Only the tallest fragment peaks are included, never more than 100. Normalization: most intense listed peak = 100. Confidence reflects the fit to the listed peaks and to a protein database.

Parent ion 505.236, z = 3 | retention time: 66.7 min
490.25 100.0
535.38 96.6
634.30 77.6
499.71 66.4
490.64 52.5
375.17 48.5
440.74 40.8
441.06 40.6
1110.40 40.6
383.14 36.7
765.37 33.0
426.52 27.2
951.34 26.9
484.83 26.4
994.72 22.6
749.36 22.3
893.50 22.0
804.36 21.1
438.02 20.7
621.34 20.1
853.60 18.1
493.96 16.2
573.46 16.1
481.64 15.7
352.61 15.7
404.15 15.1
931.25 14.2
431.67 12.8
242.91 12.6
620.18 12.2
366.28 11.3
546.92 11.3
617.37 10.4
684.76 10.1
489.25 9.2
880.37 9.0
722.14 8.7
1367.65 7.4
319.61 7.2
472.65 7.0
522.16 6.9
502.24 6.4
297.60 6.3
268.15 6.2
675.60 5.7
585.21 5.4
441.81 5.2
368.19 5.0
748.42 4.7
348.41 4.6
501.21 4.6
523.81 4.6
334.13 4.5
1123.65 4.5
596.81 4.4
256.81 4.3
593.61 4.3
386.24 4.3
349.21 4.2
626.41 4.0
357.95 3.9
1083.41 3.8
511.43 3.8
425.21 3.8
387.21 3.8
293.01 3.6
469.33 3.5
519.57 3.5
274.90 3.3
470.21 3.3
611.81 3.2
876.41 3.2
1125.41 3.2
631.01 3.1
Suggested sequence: DDHPGVQMVMEQK, 99%
Modified residues: none
Calculated mass: 1512.6701 Da
Protein: sulfate adenylyltransferase (sat, A0A975BU56)
Protein positions: 155-167
Species: Desulfonema magnum
Measured neutral mass: 1512.686 Da
Order not shown by the fragments: D1-H3, P4-G5
Marked peaks:
ion	m/z
b9++	490.25
y4	535.38
y5	634.30
b7++	375.17
b8++	440.74
b10	1110.40
y6++	383.14
y6	765.37
b7	749.36
y7	893.50
b6	621.34
b9-H2O++ or b9-NH3++	481.64
y3	404.15
b8-H2O++	431.67
b11++	620.18
b7-H2O++	366.28
b10-H2O++	546.92
y5-NH3	617.37
b12++	684.76
b8	880.37
b12	1367.65
b5	522.16
y4++	268.15
b3	368.19
y3-H2O	386.24
y7-NH3	876.41

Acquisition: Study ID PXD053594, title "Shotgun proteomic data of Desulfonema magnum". The biological source of the sample is Desulfonema magnum str. Montpellier. Experimental condition: material: cells; medium: propionate; extract: whole-cell lysate, in-solution tryptic digest (shotgun). Protease: trypsin. Mass spectrometer: Bruker Daltonics amaZon series. Fragment tolerance: 0.5 m/z.